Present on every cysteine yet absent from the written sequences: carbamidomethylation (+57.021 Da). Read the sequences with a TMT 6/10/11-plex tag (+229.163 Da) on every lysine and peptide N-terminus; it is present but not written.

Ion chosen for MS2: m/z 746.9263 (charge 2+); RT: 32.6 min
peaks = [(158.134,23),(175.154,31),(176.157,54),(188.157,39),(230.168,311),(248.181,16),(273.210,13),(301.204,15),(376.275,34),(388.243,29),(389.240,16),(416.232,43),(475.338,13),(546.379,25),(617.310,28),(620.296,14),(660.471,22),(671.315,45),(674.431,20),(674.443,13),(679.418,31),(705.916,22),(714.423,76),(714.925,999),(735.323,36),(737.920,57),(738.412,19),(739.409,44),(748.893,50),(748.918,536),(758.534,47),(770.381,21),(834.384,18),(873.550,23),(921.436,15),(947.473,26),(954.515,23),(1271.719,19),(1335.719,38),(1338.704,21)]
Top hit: ADGM[Oxidation]DVLAVK - fairly high, 90%
Formula: C59[13C]8H115N13[15N]2O20S | Calculated mass: 1491.8373 Da | Precursor mass error: +0.5 ppm | Share of listed intensity explained: 61% | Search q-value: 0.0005 | Residues the ladder does not order: G3-M4
Explained peaks: 230.168 (whole tag), 273.210 (a1), 301.204 (b1), 376.275 (y1), 388.243 (a2), 416.232 (b2), 475.338 (y2), 546.379 (y3), 620.296 (b4), 671.315 (b5-CH4SO), 714.925 (precursor-CH4SO(2+)), 735.323 (b5), 737.920 (precursor-H2O(2+)), 738.412 (precursor-NH3(2+)), 758.534 (y5), 770.381 (b6-CH4SO), 834.384 (b6), 873.550 (y6), 947.473 (b7)

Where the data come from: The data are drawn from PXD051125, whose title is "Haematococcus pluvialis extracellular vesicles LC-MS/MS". Conditions of this sample: organism: Haematococcus pluvialis; material: extracellular vesicles from culture medium; treatment: high light (350 µmol/m2/s) and sodium acetate (45 mM) stress; extract: exosome protein extraction kit, tryptic peptides; method: TMT labelling, HPLC fractionation, LC-MS/MS. Proteolytic enzyme: trypsin.